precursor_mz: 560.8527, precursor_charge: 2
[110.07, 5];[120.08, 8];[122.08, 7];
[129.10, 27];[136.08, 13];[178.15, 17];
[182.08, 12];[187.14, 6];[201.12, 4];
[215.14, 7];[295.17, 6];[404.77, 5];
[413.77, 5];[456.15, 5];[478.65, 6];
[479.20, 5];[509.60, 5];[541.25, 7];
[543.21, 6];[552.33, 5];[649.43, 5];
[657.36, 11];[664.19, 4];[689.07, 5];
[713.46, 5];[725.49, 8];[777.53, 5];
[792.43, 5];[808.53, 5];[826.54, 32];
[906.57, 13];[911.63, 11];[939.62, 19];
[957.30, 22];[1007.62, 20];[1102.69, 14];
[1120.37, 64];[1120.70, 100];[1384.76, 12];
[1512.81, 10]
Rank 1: LTEKLKLLY
Reliability: 0.99
Chemical formula: C54H93N11O14 | Calculated monoisotopic mass: 1119.6903 Da | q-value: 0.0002 | Source protein: TBC1 domain family member 9 (TBC1D9, Q6ZT07) | Residues: 923-931 | Protein's organism: Homo sapiens | Measured neutral mass: 1119.691 Da | Order taken from the database: L5-K6
Marked peaks: Y immonium (136.08), y1 (182.08), a2 (187.14), b2 (215.14), y2 (295.17), b7-H2O(2+) (404.77), b7(2+) (413.77), y5 (649.43), b6 (713.46), y6 (777.53), b7-H2O (808.53), b7 (826.54), y7 (906.57), a8 (911.63), b8 (939.62), y8 (1007.62), precursor (1120.70)

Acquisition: The sample material stems from Homo sapiens. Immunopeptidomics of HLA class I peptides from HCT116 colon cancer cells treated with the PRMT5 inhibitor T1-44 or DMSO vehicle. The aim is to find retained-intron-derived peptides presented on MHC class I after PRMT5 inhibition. The peptides were not produced by a protease digestion step. Recorded on Orbitrap Fusion Lumos.